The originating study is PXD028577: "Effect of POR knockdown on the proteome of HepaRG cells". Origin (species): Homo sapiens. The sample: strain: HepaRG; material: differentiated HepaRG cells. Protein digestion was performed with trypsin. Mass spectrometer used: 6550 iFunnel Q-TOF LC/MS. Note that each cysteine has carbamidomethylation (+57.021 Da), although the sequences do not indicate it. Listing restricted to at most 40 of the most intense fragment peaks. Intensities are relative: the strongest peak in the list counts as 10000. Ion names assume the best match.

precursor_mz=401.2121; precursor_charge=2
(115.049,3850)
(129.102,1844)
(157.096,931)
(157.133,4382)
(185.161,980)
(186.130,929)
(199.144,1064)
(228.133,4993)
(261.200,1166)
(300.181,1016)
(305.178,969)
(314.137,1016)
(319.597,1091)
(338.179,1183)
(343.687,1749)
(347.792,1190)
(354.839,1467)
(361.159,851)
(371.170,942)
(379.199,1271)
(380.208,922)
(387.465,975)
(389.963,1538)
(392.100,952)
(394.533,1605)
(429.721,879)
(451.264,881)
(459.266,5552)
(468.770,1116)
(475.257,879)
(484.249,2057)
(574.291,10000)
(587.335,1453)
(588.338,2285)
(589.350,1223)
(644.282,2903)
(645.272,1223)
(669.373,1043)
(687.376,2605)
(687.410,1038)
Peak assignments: 459.266 = y4, 574.291 = y5, 687.376 = y6, 115.049 = b1, 228.133 = b2, 669.373 = y6-H2O
Possible peptides:
1. (+43.01)-AIDGLNR, 0.70
Precursor neutral mass: 800.410 Da